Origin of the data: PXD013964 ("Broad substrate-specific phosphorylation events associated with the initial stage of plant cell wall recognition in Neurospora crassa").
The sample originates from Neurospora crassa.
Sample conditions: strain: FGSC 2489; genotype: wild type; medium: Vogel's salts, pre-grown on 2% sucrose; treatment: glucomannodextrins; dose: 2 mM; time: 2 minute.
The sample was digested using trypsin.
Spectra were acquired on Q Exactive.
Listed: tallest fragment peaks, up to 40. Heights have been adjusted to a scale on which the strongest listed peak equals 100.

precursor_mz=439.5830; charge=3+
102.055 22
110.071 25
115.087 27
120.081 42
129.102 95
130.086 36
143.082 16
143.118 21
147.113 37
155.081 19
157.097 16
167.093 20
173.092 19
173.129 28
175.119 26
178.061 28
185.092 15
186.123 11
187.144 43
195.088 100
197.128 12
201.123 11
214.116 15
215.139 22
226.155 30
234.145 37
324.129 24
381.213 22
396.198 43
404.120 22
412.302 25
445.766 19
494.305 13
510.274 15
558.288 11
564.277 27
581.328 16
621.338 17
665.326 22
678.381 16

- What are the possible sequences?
  EAGRPKPSIFSK
Match confidence: 99%

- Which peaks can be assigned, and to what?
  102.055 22 a1
110.071 25 ?
115.087 27 ?
120.081 42 imm(F)
129.102 95 y1-H2O
130.086 36 y1-NH3
143.082 16 ?
143.118 21 ?
147.113 37 y1
155.081 19 ?
157.097 16 ?
167.093 20 ?
173.092 19 a2
173.129 28 ?
175.119 26 ?
178.061 28 ?
185.092 15 ?
186.123 11 ?
187.144 43 ?
195.088 100 ?
197.128 12 ?
201.123 11 ?
214.116 15 ?
215.139 22 ?
226.155 30 ?
234.145 37 y2
324.129 24 ?
381.213 22 y3
396.198 43 b4-H2O
404.120 22 ?
412.302 25 ?
445.766 19 ?
494.305 13 ?
510.274 15 ?
558.288 11 ?
564.277 27 ?
581.328 16 y5
621.338 17 ?
665.326 22 ?
678.381 16 y6

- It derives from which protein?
  Cytochrome oxidase c assembly-domain-containing protein (NCU05551, Q7S712), residues 171 to 182.

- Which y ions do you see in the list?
  y1, y2, y3, y5 and y6.

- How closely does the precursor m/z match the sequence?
  That is an error of +1.8 ppm, since the calculated m/z is 439.5822.